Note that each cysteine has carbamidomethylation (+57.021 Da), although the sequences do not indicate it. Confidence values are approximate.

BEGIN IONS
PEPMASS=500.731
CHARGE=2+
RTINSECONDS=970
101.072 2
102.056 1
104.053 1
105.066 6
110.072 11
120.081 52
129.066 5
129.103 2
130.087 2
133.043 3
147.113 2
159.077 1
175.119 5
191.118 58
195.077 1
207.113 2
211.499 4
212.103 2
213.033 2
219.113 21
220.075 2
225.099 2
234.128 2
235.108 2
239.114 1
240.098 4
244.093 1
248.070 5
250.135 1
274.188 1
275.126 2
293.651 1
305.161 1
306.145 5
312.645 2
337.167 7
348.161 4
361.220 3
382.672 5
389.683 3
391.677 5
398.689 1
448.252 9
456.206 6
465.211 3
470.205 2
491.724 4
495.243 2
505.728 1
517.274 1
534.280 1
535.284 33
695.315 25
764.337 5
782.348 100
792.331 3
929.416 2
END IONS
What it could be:
1. AFSCSSSVR	almost certain, 99%
PTMs: only the fixed ones
Monoisotopic mass: 999.4444 Da
Bonds covered: 8 of 8
Organism: Homo sapiens
Precursor neutral mass: 999.447 Da
Interpreted peaks:
175.119  y1
274.188  y2
361.220  y3
448.252  y4
535.284  y5
695.315  y6
348.161  y6^2
782.348  y7
391.677  y7^2
929.416  y8
465.211  y8^2
219.113  b2
306.145  b3
517.274  y5-18
764.337  y7-18
382.672  y7-18^2
456.206  y8-18^2
191.118  a2
491.724  prec-18^2
207.113  internal FS-28
220.075  internal SC-28
235.108  internal FS
248.070  internal SC
120.081  imm(F)
133.043  imm(C(cam))

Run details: Origin (species): Homo sapiens. The sample: strain: U2OS; material: cells; method: Q Exactive HF; fraction: F4. Protease for the digest: trypsin. Fragment ions were generated by HCD.